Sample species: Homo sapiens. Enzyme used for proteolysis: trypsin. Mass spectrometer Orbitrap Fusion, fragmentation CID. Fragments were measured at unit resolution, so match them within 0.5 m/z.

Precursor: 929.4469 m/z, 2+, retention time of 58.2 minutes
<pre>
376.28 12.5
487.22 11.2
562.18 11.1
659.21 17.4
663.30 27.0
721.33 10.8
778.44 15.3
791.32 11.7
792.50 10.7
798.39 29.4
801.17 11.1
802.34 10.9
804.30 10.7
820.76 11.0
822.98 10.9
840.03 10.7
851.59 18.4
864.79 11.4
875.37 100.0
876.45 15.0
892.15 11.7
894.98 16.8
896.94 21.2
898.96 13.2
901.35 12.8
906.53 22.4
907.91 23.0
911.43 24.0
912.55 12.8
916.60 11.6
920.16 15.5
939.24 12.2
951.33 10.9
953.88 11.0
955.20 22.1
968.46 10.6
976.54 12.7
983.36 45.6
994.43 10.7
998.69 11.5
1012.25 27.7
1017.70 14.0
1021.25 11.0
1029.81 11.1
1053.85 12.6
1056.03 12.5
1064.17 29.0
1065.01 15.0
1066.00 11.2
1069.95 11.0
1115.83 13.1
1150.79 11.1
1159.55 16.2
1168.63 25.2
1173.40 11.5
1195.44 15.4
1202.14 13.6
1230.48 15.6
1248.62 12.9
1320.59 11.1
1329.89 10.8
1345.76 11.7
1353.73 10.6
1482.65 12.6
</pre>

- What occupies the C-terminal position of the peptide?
  Lysine [K].

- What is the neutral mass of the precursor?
  In daltons, 1856.879, from (m/z − 1.00728) × 2.

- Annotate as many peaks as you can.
  376.28 y(1) +K[TMT6plex] | 562.18 y(3) +GE | 663.30 y(4) +T | 778.44 y(5) +D | 875.37 y(6) +P | 1159.55 y(8) +FH | 1230.48 y(9) +A | 798.39 y(12)(2+) +YDS | 983.36 b(8) | 1195.44 b(10) +PD | 1482.65 b(13) +TGE | 487.22 y(2)-H2O | 994.43 y(7)-H2O | 876.45 y(6) isotope

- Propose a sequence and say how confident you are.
  YVYDSAFHPDTGEK[TMT6plex] - near certain

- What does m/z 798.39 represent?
  m/z 798.39 represents y(12)(2+), namely the last 12 residues (YDSAFHPDTGEK), charge 2+.

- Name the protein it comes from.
  Sideroflexin-3 (SFXN3, Q9BWM7), residues 72 to 85.

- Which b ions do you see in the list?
  b8, b10 and b13.